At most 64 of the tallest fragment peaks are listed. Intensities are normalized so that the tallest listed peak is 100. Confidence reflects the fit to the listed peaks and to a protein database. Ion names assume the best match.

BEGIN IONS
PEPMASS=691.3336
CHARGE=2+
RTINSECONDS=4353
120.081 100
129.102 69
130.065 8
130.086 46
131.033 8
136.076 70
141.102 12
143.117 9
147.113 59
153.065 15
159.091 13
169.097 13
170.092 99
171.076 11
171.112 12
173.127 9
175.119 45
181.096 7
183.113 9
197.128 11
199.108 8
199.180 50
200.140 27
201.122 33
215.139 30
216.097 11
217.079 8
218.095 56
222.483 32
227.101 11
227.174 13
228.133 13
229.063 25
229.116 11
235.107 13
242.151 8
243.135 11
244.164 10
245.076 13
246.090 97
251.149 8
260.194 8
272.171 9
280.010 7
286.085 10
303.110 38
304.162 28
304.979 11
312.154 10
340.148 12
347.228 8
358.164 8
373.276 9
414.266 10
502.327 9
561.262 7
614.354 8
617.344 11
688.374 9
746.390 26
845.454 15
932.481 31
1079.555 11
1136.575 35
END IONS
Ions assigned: 147.113 [y1], 260.194 [y2], 373.276 [y3], 502.327 [y4], 617.344 [y5], 746.390 [y6], 845.454 [y7], 932.481 [y8], 1079.555 [y9], 1136.575 [y10], 246.090 [b2], 303.110 [b3], 129.102 [y1-18], 130.086 [y1-17], 229.063 [b2-17], 286.085 [b3-17], 218.095 [a2], 199.180 [int. LL-28], 201.122 [int. VE-28], 217.079 [int. ED-28], 227.174 [int. LL], 229.116 [int. VE], 235.107 [int. FS], 245.076 [int. ED], 120.081 [F immonium]
Assignment: NMGFSVEDELLK
Reliability: 99%
PTMs: none | Monoisotopic mass: 1380.6595 Da | Cleavages seen: 10 of 11 | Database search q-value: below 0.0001 | Taxon: Mus musculus | Measured neutral mass: 1380.653 Da

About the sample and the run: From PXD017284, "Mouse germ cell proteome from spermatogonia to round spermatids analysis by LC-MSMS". Source species: Mus musculus. Conditions of this sample: material: male germ cells; time: round spermatids; fraction: fraction 1. The digestion used trypsin. Fragment spectra were generated by HCD and measured on Q Exactive HF.